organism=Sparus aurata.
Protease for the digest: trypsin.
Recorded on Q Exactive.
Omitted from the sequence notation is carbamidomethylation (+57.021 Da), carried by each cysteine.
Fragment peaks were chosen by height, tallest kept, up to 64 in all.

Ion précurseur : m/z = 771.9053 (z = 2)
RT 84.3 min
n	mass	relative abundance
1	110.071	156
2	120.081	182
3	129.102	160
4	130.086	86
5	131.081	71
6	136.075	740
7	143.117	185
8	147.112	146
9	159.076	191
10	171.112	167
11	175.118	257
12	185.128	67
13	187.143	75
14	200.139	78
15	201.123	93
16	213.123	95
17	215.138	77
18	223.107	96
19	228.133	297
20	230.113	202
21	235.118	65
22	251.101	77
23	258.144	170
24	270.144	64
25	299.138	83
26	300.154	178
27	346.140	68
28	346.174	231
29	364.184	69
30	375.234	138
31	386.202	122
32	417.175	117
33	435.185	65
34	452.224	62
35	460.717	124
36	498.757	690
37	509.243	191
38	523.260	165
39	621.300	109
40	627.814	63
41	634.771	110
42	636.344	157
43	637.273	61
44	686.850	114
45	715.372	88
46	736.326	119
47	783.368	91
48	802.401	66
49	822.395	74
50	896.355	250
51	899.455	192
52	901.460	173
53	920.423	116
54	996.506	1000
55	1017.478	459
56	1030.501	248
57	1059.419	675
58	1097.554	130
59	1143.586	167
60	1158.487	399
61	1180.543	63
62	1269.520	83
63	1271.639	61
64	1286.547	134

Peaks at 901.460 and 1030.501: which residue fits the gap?
The gap comes to 129.041. The residue that fits is glutamate (E), residue mass 129.043.

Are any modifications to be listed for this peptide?
No reportable modification.

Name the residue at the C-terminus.
R = arginine.

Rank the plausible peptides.
* GITQLEQHLANYR | very strong

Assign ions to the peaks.
136.08: imm. Y
175.12: y1
1030.50: y8
143.12: a2
901.46: y7
1143.59: y9
171.11: b2
523.26: y4
636.34: y5
110.07: imm. H
686.85: y11^2
627.81: y10-NH3^2
452.22: y3
1271.64: y10
Apparently also in the isolation window: SAVQVYCDMDSLR [z=2] - b2 159.08, b3 258.14, y3 375.23, b4 386.20, y5 621.30, y6 736.33, y7 896.36, y8 1059.42, y9 1158.49, y10 1286.55